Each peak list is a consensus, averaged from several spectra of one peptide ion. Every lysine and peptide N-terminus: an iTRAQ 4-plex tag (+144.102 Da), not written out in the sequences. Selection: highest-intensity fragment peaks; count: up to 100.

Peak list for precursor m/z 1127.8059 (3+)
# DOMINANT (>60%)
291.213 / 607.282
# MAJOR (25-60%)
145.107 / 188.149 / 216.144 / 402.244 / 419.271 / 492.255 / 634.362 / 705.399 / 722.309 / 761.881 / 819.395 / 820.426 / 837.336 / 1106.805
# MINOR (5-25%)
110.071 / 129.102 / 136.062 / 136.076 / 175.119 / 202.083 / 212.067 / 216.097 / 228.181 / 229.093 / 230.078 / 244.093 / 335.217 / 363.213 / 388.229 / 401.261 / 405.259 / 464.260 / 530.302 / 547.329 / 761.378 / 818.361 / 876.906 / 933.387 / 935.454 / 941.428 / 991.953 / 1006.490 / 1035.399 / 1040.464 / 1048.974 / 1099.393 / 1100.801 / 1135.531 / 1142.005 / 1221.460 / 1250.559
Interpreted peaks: 291.213 [y1]; 607.282 [b4]; 705.399 [y5]; 145.107 [whole tag]; 761.881 [y11^2+]; 837.336 [b6]; 722.309 [b5]; 492.255 [b3]; 216.144 [b1]; 820.426 [y6]; 819.395 [y12^2+]; 188.149 [a1]; 402.244 [y2-NH3]; 419.271 [y2]; 634.362 [y4]; 363.213 [b2]; 1048.974 [y16^2+]; 1142.005 [y18^2+]; 1035.399 [b8-CH4SO]; 1135.531 [y9]; 1006.490 [y8]; 530.302 [y3-NH3]; 401.261 [y2-H2O]; 935.454 [y7]; 388.229 [int. DK]; 1250.559 [y10]; 464.260 [a3]; 1099.393 [b8]; 547.329 [y3]; 876.906 [y13^2+]; 230.078 [int. DN]; 1221.460 [b10-CH4SO]; 335.217 [a2]; 1040.464 [y16-NH3^2+]; 216.097 [int. NT]; 991.953 [y15^2+]; 202.083 [int. DN-CO]; 941.428 [y14^2+]
Best match: AFEDDDM(+15.99)DADNTEDDKDEADDASQQK, 0.99
Monoisotopic mass: 3380.3959 Da | Bond coverage: 23 of 25 | Protein: Endoplasmic reticulum-resident calcium binding protein (ERC, Q8IIR7) | Protein positions: 311-336 | Protein's organism: Plasmodium falciparum | Order not fixed by the main ion series: M7-D8, A9-D10

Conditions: The sample material stems from Plasmodium falciparum. Ions fragmented via HCD.